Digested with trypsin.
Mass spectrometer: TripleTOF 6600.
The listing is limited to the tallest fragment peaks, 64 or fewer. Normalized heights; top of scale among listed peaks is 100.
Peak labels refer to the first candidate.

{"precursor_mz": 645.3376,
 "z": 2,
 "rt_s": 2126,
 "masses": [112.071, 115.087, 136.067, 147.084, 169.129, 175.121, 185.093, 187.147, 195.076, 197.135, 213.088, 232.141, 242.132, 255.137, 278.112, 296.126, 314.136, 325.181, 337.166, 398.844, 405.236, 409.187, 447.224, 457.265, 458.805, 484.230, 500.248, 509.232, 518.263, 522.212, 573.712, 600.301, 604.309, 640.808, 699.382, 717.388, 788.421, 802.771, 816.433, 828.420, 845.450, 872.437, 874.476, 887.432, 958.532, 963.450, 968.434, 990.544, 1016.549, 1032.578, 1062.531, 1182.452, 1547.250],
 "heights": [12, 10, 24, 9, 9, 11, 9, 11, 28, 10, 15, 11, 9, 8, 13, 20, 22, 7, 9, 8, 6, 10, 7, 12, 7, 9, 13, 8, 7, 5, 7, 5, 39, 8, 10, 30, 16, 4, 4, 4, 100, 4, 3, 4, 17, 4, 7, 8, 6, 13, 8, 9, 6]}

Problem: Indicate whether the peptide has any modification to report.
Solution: Modifications to report: none.

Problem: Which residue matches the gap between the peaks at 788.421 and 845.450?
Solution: The gap comes to 57.029. The residue that fits is glycine (G), residue mass 57.021.

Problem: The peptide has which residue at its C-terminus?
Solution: Arginine, written R.

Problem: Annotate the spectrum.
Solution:
| m/z | ion |
|---|---|
| 175.12 | y1 +R |
| 232.14 | y2 +G |
| 604.31 | y6 |
| 717.39 | y7 +I |
| 788.42 | y8 +A |
| 845.45 | y9 +G |
| 958.53 | y10 +L |
| 500.25 | y5-NH3 |
| 699.38 | y7-H2O |
| 828.42 | y9-NH3 |
| 213.09 | b2-H2O |
| 314.14 | b3-H2O |
| 185.09 | int. SP |

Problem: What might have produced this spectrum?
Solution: ETTLGAISPSTGR
Certainty: 99%
Also possible: none

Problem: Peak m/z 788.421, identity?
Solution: The peak at m/z 788.421 is assigned to y8, which represents the last 8 residues (AISPSTGR), charge 1+.

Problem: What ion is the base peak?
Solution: That's y9 at m/z 845.450, in other words the last 9 residues (GAISPSTGR), charge 1+.

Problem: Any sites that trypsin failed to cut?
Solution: None.

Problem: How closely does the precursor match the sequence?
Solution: Theory gives m/z 645.3384; the error is then -1.3 ppm.